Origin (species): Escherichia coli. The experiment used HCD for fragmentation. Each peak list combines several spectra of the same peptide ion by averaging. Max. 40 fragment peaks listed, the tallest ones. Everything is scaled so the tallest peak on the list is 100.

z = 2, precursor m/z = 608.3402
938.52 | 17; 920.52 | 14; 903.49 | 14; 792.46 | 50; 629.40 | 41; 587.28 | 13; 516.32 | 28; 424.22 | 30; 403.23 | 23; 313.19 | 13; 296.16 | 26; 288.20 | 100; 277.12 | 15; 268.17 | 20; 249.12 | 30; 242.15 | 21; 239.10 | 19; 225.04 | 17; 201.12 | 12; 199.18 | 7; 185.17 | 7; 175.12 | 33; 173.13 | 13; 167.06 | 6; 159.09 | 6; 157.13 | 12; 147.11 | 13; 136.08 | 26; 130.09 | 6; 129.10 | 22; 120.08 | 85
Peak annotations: 136.08: Imm-Y, 175.12: y1+, 242.15: IQ internal, 268.17: a3+, 288.20: y2+, 296.16: b3+, 313.19: AIQ internal, 403.23: y3+, 424.22: b4+, 516.32: y4+, 587.28: b5+, 629.40: y5+, 792.46: y6+, 903.49: y7-NH3+, 920.52: y7+
Peptide call: Q[Gln->pyro-Glu]AIQYLLDLR (very high)
Modifications: cyclisation to pyroglutamate on Q1 | Elemental formula: C56H90N14O16 | Calculated monoisotopic mass: 1214.6659 Da | Protein match: HTH-type transcriptional regulator AscG (ascG, P24242) | Location: 108-117